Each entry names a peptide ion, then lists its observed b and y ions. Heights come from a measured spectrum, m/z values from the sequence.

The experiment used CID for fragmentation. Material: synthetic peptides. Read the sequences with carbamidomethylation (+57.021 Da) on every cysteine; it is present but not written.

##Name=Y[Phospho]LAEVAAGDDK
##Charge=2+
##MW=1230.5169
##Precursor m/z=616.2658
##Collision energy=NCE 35
m/z (Th)	RA	Ion
262.140	8	y2
357.121	40	b2
377.167	4	y3
428.158	25	b3
434.188	30	y4
494.751	3	y10++
505.225	46	y5
557.201	33	b4
576.262	100	y6
656.269	50	b5
675.331	59	y7
727.306	26	b6
798.343	23	b7
804.373	47	y8
855.365	5	b8
875.411	78	y9
970.392	9	b9
988.495	2	y10
1085.419	6	b10
//

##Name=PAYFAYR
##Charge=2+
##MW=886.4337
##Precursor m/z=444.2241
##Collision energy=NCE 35
m/z (Th)	RA	Ion
169.097	29	b2
175.119	3	y1
332.160	19	b3
338.182	7	y2
360.179	3	y5++
409.219	20	y3
479.229	5	b4
550.266	4	b5
556.288	42	y4
713.329	3	b6
719.351	100	y5
790.388	22	y6
//

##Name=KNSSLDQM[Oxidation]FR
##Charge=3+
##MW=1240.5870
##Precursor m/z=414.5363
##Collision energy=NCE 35
m/z (Th)	RA	Ion
175.119	24	y1
209.108	6	b4++
235.115	9	y3++
243.145	15	b2
265.650	12	b5++
299.144	50	y4++
322.187	56	y2
323.164	50	b6++
330.177	6	b3
356.658	100	y5++
387.193	62	b7++
417.209	9	b4
456.716	6	y7++
460.711	44	b8++
469.223	47	y3
500.232	38	y8++
530.293	71	b5
534.245	18	b9++
557.253	6	y9++
597.281	38	y4
645.320	35	b6
712.308	18	y5
//

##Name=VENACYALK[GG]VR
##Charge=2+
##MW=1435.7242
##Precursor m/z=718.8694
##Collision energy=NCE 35
m/z (Th)	RA	Ion
229.118	5	b2
274.187	29	y2
343.161	14	b3
350.727	1	y5++
414.198	14	b4
512.274	10	y7++
516.325	88	y3
547.792	8	y8++
574.229	11	b5
582.279	1	b9++
604.814	67	y9++
629.409	64	y4
631.814	3	b10++
669.335	13	y10++
700.446	100	y5
737.292	7	b6
808.329	10	b7
863.510	67	y6
921.413	21	b8
1023.540	68	y7
1094.578	26	y8
1163.551	26	b9
1208.620	14	y9
1262.620	23	b10
//

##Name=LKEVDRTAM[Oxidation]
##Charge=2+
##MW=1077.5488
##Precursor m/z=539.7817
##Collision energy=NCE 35
m/z (Th)	RA	Ion
166.053	4	y1
237.090	2	y2
242.186	22	b2
338.138	1	y3
371.229	18	b3
457.259	9	b8++
470.297	5	b4
483.240	40	y8++
494.239	19	y4
585.324	11	b5
609.266	22	y5
708.334	36	y6
741.425	3	b6
837.377	100	y7
842.473	3	b7
913.510	10	b8
//

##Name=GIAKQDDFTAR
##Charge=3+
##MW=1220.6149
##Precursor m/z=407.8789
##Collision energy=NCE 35
m/z (Th)	RA	Ion
171.113	25	b2
174.106	1	y3++
242.150	2	b3
246.156	12	y2
247.640	16	y4++
305.153	1	y5++
307.169	2	b6++
347.204	46	y3
364.682	28	b7++
438.217	22	b8++
488.740	7	b9++
490.743	11	y8++
494.272	25	y4
526.262	100	y9++
609.299	1	y5
613.330	2	b6
728.357	15	b7
//

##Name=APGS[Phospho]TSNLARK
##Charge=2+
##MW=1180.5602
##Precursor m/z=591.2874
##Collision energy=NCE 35
m/z (Th)	RA	Ion
226.119	4	b3
303.214	3	y2
374.251	8	y3
393.117	1	b4
395.233	3	y7++
478.732	50	y8++
487.335	7	y4
494.165	4	b5
507.242	100	y9++
518.235	19	b10++
555.769	29	y10++
601.378	4	y5
688.410	12	y6
695.240	2	b7
789.458	10	y7
808.324	3	b8
879.361	2	b9
956.456	4	y8
1013.478	2	y9
1035.462	9	b10
//

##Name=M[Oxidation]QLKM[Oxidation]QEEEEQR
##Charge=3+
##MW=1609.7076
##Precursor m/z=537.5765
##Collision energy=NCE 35
m/z (Th)	RA	Ion
175.119	3	y1
259.144	9	b4++
276.101	22	b2
281.135	2	y4++
303.178	17	y2
389.185	20	b3
396.691	11	b6++
432.220	23	y3
461.212	42	b7++
474.207	3	y7++
517.280	18	b4
525.733	100	b8++
547.725	3	y8++
561.263	49	y4
590.255	12	b9++
611.772	58	y9++
654.776	9	b10++
664.316	6	b5
668.314	92	y10++
690.305	57	y5
718.805	2	b11++
732.343	9	y11++
792.374	5	b6
819.348	12	y6
921.417	3	b7
//

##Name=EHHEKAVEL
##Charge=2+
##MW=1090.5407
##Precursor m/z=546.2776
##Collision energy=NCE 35
m/z (Th)	RA	Ion
261.145	14	y2
267.109	51	b2
360.213	4	y3
404.168	9	b3
413.227	31	y7++
416.209	8	b7++
431.250	4	y4
480.730	81	b8++
481.756	49	y8++
533.210	4	b4
559.345	12	y5
661.305	5	b5
688.388	22	y6
732.342	4	b6
825.446	100	y7
831.411	38	b7
960.453	2	b8
//

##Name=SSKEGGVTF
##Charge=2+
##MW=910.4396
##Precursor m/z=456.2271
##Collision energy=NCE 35
m/z (Th)	RA	Ion
166.086	57	y1
175.071	10	b2
267.134	77	y2
303.166	5	b3
366.202	2	y3
373.688	24	b8++
412.711	2	y8++
423.224	4	y4
432.209	6	b4
480.245	3	y5
489.230	6	b5
546.252	4	b6
609.288	9	y6
645.320	81	b7
737.383	35	y7
746.368	100	b8
824.415	2	y8
//

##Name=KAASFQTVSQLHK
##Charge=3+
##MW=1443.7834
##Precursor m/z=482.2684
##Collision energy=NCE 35
m/z (Th)	RA	Ion
147.113	3	y1
284.172	4	y2
306.677	6	y5++
317.171	4	b6++
356.211	6	y6++
358.208	13	b4
367.695	7	b7++
397.256	4	y3
406.735	10	y7++
417.229	1	b8++
460.745	3	b9++
470.764	89	y8++
505.277	9	b5
525.314	6	y4
544.298	3	y9++
581.317	1	b11++
587.814	8	y10++
612.346	51	y5
623.333	33	y11++
633.336	10	b6
649.846	30	b12++
658.852	100	y12++
711.415	14	y6
734.383	12	b7
812.462	17	y7
833.452	2	b8
//

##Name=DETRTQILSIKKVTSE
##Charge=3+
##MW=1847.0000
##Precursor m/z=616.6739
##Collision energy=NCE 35
m/z (Th)	RA	Ion
235.092	17	y2
245.077	9	b2
336.140	4	y3
346.124	6	b3
366.170	11	b6++
402.745	8	y7++
422.712	13	b7++
435.209	4	y4
446.261	32	y8++
479.254	8	b8++
502.226	25	b4
522.770	15	b9++
559.345	17	y10++
563.304	34	y5
579.312	100	b10++
603.273	9	b5
643.359	4	b11++
673.898	11	y12++
691.398	55	y6
707.407	17	b12++
731.332	66	b6
751.949	4	y13++
756.941	34	b13++
802.473	26	y14++
804.483	28	y7
807.465	59	b14++
844.416	94	b7
850.981	26	b15++
891.515	79	y8
957.500	28	b8
1004.599	17	y9
1044.532	15	b9
1117.683	2	y10
1157.616	13	b10
1285.711	2	b11
//

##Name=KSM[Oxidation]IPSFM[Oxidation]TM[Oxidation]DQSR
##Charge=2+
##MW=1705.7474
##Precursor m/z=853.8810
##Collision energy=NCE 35
m/z (Th)	RA	Ion
390.210	10	y3
476.254	10	b4
616.258	10	y10++
789.833	100	y13++
1231.508	48	y10
1317.552	7	b11
//